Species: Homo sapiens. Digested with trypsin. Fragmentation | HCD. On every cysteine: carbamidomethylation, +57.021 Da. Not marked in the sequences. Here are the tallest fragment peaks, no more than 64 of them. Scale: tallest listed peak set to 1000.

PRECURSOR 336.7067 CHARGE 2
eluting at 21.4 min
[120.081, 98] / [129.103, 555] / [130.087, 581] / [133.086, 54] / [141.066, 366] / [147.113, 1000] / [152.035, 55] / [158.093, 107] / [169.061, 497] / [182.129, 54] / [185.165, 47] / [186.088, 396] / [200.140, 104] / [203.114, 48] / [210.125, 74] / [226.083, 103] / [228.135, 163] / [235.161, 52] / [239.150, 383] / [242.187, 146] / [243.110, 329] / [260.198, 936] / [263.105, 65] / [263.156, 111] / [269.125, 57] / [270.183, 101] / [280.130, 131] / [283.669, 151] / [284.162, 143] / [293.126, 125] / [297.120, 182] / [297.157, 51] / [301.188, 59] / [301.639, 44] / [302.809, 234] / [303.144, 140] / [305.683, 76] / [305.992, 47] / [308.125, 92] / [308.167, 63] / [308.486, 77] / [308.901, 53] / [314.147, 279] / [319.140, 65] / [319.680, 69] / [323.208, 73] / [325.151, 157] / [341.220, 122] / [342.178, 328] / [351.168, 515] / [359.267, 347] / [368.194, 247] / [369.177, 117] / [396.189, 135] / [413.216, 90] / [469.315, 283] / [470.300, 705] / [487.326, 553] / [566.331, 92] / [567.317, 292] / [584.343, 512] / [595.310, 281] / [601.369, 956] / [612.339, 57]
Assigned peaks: y1-H2O at 129.103; y1-NH3 at 130.087; y1 at 147.113; a2 at 158.093; b2-NH3 at 169.061; b2 at 186.088; internal-QV-CO at 200.140; internal-QV at 228.135; y2-H2O at 242.187; internal-NQ at 243.110; y2 at 260.198; b3-NH3 at 297.120; y5^2 at 301.188; b3 at 314.147; internal-QVL at 341.220; internal-NQV at 342.178; y3 at 359.267; b4-NH3 at 396.189; b4 at 413.216; y4-H2O at 469.315; y4-NH3 at 470.300; y4 at 487.326; y5-NH3 at 584.343; y5 at 601.369
Potential peptides:
#1 ANQVLK	firm
Precursor error: +3.3 ppm
Bonds covered: 5 of 5
Protein match: Nucleolar and coiled-body phosphoprotein 1 (NOLC1, Q14978)
Observed mass: 671.399 Da
Order not fixed by the main ion series: none